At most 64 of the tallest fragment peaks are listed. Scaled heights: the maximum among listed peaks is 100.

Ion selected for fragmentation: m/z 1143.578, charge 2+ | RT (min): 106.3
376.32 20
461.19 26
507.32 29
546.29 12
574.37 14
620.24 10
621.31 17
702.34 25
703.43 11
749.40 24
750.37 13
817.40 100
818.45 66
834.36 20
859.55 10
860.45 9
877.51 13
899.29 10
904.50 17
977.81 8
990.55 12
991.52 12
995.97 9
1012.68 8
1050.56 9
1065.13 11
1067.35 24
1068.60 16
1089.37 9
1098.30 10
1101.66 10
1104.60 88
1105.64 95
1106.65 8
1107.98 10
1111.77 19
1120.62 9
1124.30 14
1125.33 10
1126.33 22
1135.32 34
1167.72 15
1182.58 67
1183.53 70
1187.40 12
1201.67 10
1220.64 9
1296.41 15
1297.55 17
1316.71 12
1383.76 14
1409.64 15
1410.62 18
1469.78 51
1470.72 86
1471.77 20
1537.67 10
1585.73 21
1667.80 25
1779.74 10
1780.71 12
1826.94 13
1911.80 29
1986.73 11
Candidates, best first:
- [+229.1629]-AC[+57.0215]LQDSYDNLQEIMK[+229.1629]	high
Elemental formula: C92[13C]8H162N22[15N]2O32S2 | Calculated monoisotopic mass: 2285.1437 Da | Backbone bonds with an ion: 13 of 14 | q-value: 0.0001 | Protein match: Kinesin-like protein KIF15 (KIF15, Q9NS87) | Protein positions: 861-875 | Precursor neutral mass: 2285.141 Da | Residues the ladder does not order: A1-C2
Peak annotations:
b5: 817.40
y7: 1104.60
b8: 1182.58
b5 13C: 818.45
y10: 1469.78
y2: 507.32
b2: 461.19
b4: 702.34
b7: 1067.35
y4: 749.40
y1: 376.32
b6: 904.50
b10: 1409.64
b3: 574.37
y5: 877.51
y4 13C: 750.37
b13 13C: 1780.71
a3: 546.29
y6: 990.55
b4 13C: 703.43
b11: 1537.67
b13: 1779.74
y5-H2O: 859.55
y3: 620.24
y8-H2O: 1201.67
b7-NH3: 1050.56

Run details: The sample derives from Homo sapiens. Enzymatic digestion was performed using trypsin. Instrument used: Orbitrap Fusion Lumos. Fragmentation used: CID. Fragment masses are of low resolution, good to about 0.5 m/z.